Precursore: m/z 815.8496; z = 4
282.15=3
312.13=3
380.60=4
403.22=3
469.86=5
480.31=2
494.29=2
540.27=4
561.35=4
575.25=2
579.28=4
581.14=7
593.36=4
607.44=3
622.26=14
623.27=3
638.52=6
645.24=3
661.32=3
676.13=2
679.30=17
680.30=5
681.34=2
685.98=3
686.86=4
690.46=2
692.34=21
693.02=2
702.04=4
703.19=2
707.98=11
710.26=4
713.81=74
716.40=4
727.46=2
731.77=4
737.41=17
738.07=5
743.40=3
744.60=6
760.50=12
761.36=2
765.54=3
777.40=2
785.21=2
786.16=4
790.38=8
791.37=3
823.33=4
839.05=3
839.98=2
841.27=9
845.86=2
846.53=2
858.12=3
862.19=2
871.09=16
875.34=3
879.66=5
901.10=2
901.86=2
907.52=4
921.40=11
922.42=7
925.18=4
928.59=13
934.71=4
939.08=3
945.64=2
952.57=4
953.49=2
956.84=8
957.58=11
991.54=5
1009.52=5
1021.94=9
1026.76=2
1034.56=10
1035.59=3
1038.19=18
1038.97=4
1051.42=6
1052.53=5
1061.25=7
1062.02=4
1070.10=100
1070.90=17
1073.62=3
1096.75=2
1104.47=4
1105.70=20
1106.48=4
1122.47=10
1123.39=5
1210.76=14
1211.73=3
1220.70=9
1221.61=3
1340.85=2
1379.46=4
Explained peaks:
403.22	y3
540.27	y4
760.50	y6
875.34	y7
871.09	y13^2
1070.10	y17^2
713.81	y17^3
1105.70	y18^2
737.41	y18^3
1210.76	y20^2
841.27	b7
1051.42	b9
1122.47	b10
1104.47	b10-H2O
928.59	y14^2 or y23^3
761.36	y6 iso1
1123.39	b10 iso1
Possible sequences: {"FGSWM[+15.9949]TDPLAPEGDNRVWYM[+15.9949]DGYHNNR": 0.95}
PTMs: oxidation on M5 and oxidation on M20
Calculated mass: 3259.3876 Da
Error: -5.6 ppm
Intensity explained: 43%
Bond coverage: 8 of 26
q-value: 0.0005
Order not fixed by the main ion series: F1-D7, P8-L9, P11-D14, N15-M20, G22-Y23, N25-R27

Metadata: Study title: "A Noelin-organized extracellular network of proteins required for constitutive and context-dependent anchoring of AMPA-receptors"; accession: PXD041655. The study covers Mus musculus and Rattus norvegicus. Sample conditions: method: Orbitrap Elite, nanoLC-MS/MS, CID top-10, positive; genotype: wild type; treatment: affinity purification with anti-His-tag antibody. Proteolysis: trypsin. The data were collected using CID fragmentation. Fragments were measured at unit resolution, so match them within 0.5 m/z.